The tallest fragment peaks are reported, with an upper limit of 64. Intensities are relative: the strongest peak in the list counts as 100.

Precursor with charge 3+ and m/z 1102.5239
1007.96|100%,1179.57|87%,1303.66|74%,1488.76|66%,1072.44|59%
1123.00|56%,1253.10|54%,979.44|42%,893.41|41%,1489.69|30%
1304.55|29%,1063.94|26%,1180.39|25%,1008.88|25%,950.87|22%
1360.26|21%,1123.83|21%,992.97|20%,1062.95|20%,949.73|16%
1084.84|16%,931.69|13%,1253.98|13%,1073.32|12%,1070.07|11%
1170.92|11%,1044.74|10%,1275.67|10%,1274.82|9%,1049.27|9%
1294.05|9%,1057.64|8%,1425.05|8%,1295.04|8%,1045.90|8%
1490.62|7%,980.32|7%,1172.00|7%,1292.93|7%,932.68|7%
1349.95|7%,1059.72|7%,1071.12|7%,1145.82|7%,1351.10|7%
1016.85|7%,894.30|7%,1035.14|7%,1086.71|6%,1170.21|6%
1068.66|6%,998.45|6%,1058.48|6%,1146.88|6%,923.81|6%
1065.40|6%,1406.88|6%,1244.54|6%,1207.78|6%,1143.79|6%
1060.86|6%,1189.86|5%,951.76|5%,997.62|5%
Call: ISEEEITFLTEGGDPYSDEAAQALMHPNLK [90%]
Mods: none
Molecular formula: C144H221N35O52S
Monoisotopic mass: 3304.5446 Da
Intensity explained: 43%
Cleavages seen: 9 of 29
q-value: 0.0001
Measured neutral mass: 3304.550 Da
Order taken from the database: I1-E3, E4-F8, P15-Q22, A23-K30
Fragment assignments:
1007.96|100% (y19++),1179.57|87% (?),1303.66|74% (?),1488.76|66% (y27++),1072.44|59% (y20++)
1123.00|56% (y10 or y21++),1253.10|54% (?),979.44|42% (y18++),893.41|41% (y16++),1489.69|30% (?)
1304.55|29% (?),1063.94|26% (?),1180.39|25% (?),1008.88|25% (?),950.87|22% (y17++)
1360.26|21% (?),1123.83|21% (?),992.97|20% (?),1062.95|20% (b9),949.73|16% (b8)
1084.84|16% (?),931.69|13% (b8-H2O),1253.98|13% (?),1073.32|12% (?),1070.07|11% (?)
1170.92|11% (?),1044.74|10% (b9-H2O),1275.67|10% (?),1274.82|9% (b11-H2O),1049.27|9% (?)
1294.05|9% (?),1057.64|8% (?),1425.05|8% (?),1295.04|8% (?),1045.90|8% (b9-H2O 13C)
1490.62|7% (?),980.32|7% (?),1172.00|7% (?),1292.93|7% (b11),932.68|7% (b8-H2O 13C)
1349.95|7% (?),1059.72|7% (?),1071.12|7% (?),1145.82|7% (b10-H2O),1351.10|7% (?)
1016.85|7% (?),894.30|7% (?),1035.14|7% (?),1086.71|6% (?),1170.21|6% (?)
1068.66|6% (?),998.45|6% (?),1058.48|6% (?),1146.88|6% (b10-H2O 13C),923.81|6% (y8)
1065.40|6% (?),1406.88|6% (b13),1244.54|6% (?),1207.78|6% (?),1143.79|6% (?)
1060.86|6% (?),1189.86|5% (?),951.76|5% (?),997.62|5% (?)

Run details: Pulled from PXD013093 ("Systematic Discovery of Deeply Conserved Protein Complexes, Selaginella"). The sample analysed here came from Selaginella moellendorffii. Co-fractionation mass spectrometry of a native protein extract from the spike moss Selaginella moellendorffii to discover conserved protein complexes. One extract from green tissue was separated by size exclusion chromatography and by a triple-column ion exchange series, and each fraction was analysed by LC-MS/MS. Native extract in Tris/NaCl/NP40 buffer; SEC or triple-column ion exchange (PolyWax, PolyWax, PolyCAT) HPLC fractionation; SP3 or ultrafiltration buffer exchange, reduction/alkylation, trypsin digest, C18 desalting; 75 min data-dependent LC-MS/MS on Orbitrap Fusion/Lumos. Conditions of this sample: run type: fraction series; material: green tissue; extract: native protein extract, size exclusion chromatography; fraction: SEC fraction 26. Enzyme: trypsin. Acquisition instrument: Orbitrap Fusion Lumos. Fragment m/z values are accurate only to about 0.5.